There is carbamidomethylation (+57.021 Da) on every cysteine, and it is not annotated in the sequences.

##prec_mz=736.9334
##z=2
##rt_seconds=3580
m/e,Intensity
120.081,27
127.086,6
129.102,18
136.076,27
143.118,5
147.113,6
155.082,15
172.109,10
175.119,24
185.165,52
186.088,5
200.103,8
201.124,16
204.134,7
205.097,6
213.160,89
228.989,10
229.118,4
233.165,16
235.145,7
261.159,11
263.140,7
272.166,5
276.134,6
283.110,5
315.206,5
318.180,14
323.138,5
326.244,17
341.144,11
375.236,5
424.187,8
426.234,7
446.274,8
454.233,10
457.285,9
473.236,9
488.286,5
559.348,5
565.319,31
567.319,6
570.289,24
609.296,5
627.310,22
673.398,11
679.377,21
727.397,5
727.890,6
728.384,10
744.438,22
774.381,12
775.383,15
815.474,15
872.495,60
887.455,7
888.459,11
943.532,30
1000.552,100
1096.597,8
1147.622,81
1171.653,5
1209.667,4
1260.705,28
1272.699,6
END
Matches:
1) IVIFGAGAANIATVR (0.99)
Modified residues: none | Elemental formula: C67H113N19O18 | Precursor mass error: +0.8 ppm | Bonds covered: 11 of 14 | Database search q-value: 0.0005 | Measured neutral mass: 1471.852 Da | Stretches of unproven order: I1-V2, N10-I11, T13-V14
Fragment ions: immonium F = 120.081; y1 = 175.119; a2 = 185.165; internal AN = 186.088; internal AGA = 200.103; internal TV = 201.124; internal FG = 205.097; b2 = 213.160; internal IF-CO = 233.165; internal IF = 261.159; internal FGA = 276.134; internal IFG = 318.180; b3 = 326.244; y3 = 375.236; y4 = 446.274; y6 = 673.398; y7 = 744.438; y8 = 815.474; y9 = 872.495; y10 = 943.532; y11 = 1000.552; y12 = 1147.622; y13 = 1260.705

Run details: Sample details: organism: Metallosphaera javensis and Candidatus Micrarchaeota ARM-1; material: whole cells; treatment: co-culture with symbiont ARM-1. The digest was prepared with trypsin. Fragmentation was carried out by HCD, with Orbitrap Exploris 480 as the instrument.